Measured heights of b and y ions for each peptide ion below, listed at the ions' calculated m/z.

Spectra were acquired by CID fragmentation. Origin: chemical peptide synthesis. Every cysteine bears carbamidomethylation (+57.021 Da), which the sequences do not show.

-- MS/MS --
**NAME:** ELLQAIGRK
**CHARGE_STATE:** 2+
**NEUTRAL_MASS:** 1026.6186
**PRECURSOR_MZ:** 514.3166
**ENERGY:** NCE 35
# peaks
- (147.113, 2) (y1)
- (237.163, 1) (y4^2)
- (243.134, 33) (b2)
- (303.214, 4) (y2)
- (336.711, 10) (y6^2)
- (356.218, 12) (b3)
- (360.235, 59) (y3)
- (393.253, 100) (y7^2)
- (441.264, 4) (b8^2)
- (449.795, 53) (y8^2)
- (473.319, 51) (y4)
- (484.277, 9) (b4)
- (544.357, 97) (y5)
- (555.314, 18) (b5)
- (668.398, 7) (b6)
- (672.415, 88) (y6)
- (725.419, 1) (b7)
- (785.499, 45) (y7)
- (881.520, 22) (b8)

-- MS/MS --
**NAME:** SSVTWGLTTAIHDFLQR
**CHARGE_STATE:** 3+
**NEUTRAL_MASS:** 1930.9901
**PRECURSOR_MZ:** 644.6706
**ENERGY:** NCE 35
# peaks
- (274.140, 2) (b3)
- (282.169, 1) (y4^2)
- (303.178, 1) (y2)
- (375.187, 8) (b4)
- (408.212, 3) (y6^2)
- (416.262, 1) (y3)
- (464.754, 1) (y7^2)
- (500.272, 6) (y8^2)
- (550.796, 8) (y9^2)
- (561.267, 6) (b5)
- (563.330, 2) (y4)
- (601.320, 17) (y10^2)
- (618.288, 4) (b6)
- (657.862, 10) (y11^2)
- (678.357, 2) (y5)
- (685.341, 1) (b13^2)
- (686.373, 100) (y12^2)
- (731.372, 2) (b7)
- (815.416, 2) (y6)
- (815.417, 2) (b15^2)
- (832.420, 2) (b8)
- (879.470, 52) (y15^2)
- (928.500, 4) (y7)
- (933.468, 1) (b9)
- (999.537, 1) (y8)
- (1004.505, 1) (b10)
- (1100.585, 1) (y9)
- (1117.589, 1) (b11)
- (1201.632, 1) (y10)

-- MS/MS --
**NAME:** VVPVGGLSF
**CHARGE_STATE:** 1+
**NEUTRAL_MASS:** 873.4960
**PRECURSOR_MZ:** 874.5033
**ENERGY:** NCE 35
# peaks
- (253.118, 1) (y2)
- (296.197, 1) (b3)
- (366.202, 1) (y3)
- (395.265, 1) (b4)
- (423.224, 1) (y4)
- (452.287, 1) (b5)
- (480.245, 3) (y5)
- (509.308, 2) (b6)
- (579.314, 1) (y6)
- (622.392, 21) (b7)
- (676.366, 100) (y7)
- (709.424, 15) (b8)
- (775.435, 1) (y8)